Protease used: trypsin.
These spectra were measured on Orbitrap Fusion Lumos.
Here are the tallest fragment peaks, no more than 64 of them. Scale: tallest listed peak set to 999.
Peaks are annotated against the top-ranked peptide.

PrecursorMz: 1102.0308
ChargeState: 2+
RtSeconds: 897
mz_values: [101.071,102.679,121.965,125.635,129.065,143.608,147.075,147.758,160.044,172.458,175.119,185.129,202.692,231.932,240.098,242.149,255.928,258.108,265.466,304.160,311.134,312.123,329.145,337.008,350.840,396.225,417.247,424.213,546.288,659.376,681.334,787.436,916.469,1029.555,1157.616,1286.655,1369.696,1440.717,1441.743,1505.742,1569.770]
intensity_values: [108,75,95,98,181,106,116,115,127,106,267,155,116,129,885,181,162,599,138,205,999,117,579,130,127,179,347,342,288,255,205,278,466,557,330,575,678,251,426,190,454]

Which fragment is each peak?
101.071 imm Q | 175.119 y1 | 185.129 int(AL) | 240.098 b2-H2O | 242.149 int(LQ) | 258.108 b2 | 304.160 y2 | 311.134 b3-H2O | 312.123 b3-NH3 | 329.145 b3 | 417.247 y3 | 424.213 b4-H2O | 546.288 y4 | 659.376 y5 | 787.436 y6 | 916.469 y7 | 1029.555 y8 | 1157.616 y9 | 1286.655 y10 | 1369.696 y11-CH4SO | 1569.770 y13-CH4SO

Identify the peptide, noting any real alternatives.
EQALQEAM(ox)EQLEQLELER, confident